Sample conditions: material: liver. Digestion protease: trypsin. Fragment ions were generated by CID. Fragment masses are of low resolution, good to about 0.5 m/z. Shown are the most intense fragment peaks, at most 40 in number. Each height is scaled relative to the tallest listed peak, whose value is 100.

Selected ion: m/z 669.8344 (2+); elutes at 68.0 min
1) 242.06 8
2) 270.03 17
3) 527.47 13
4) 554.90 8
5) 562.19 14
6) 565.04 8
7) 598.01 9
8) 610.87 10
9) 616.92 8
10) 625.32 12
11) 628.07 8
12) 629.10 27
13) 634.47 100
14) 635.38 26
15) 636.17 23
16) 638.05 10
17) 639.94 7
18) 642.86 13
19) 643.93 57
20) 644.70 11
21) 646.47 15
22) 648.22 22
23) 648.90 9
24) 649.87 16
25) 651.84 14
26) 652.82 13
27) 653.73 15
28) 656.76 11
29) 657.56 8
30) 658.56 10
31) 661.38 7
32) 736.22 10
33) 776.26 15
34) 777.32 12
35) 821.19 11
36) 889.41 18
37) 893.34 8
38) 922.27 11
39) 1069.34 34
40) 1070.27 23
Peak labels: y9 1069.34 | y9 13C 1070.27 | b2 270.03 | y8 922.27 | y6 736.22 | y4 565.04 | a2 242.06 | a8 893.34
Candidate sequences: {"[Carbamidomethyl]-IVFADGNFWGR": 0.35}
Neutral mass: 1337.654 Da